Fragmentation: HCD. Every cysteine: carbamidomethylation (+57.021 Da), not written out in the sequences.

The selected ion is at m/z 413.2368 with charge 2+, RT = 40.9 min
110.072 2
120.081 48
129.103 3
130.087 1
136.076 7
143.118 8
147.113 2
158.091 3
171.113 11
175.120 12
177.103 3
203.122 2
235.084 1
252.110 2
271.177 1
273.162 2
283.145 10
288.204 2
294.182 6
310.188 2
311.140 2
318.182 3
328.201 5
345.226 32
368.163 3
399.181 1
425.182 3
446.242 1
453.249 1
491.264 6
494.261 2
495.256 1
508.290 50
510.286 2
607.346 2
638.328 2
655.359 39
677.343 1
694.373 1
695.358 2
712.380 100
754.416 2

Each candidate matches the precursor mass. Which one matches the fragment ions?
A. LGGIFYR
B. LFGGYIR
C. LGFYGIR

Final answer: C, LGFYGIR.

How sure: 0.99
Marked peaks: imm. F 120.08; imm. Y 136.08; a2 143.12; y1-NH3 158.09; b2 171.11; y1 175.12; y2-NH3 271.18; int FY-CO 283.15; y2 288.20; int FY 311.14; b3 318.18; y3-NH3 328.20; y3 345.23; int GFY 368.16; int GFYG 425.18; y4-NH3 491.26; y4 508.29; y5-NH3 638.33; y5 655.36; y6-NH3 695.36; y6 712.38